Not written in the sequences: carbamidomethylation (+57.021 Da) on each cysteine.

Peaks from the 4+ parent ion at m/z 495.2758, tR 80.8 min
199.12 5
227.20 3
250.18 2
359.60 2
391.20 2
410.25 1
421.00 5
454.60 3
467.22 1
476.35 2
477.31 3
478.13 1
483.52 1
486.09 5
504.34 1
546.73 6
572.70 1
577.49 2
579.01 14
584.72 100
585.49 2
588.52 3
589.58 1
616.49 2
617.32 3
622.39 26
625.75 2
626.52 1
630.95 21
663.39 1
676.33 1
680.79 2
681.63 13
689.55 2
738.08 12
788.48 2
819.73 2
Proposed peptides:
  LLNYITPDK[+8.0142]VHVMYAGK[+8.0142], probability 0.99
Modified residues: a heavy SILAC label on K9 and a heavy SILAC label on K17; Formula: C79[13C]12H144N18[15N]4O24S; Calculated mass: 1977.0729 Da; Explained intensity: 73%; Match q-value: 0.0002; Protein: FeS assembly ATPase SufC (sufC, A0A0H3K7Q2); Protein's organism: Staphylococcus aureus; Observed mass: 1977.074 Da; Residues whose order the peaks leave open: P7-K17
Peak identities: [(584.72, "y15+++"), (630.95, "y11++"), (579.01, "y15-H2O+++ or y15-NH3+++"), (681.63, "y12++"), (738.08, "y13++"), (546.73, "y14+++"), (199.12, "a2"), (421.00, "y11+++"), (454.60, "y12+++"), (227.20, "b2"), (617.32, "b5"), (476.35, "a4")]

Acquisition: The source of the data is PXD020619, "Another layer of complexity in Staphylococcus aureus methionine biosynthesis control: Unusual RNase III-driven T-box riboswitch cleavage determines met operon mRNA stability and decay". Sampled organism(s): Staphylococcus aureus subsp. aureus str. Newman. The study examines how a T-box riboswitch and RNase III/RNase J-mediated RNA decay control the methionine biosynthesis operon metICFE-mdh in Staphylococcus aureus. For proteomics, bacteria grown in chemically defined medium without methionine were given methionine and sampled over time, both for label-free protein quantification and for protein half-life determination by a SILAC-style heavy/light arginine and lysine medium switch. Enzymatic digestion was performed using trypsin. Fragmentation technique: CID. Fragment masses are of low resolution, good to about 0.5 m/z.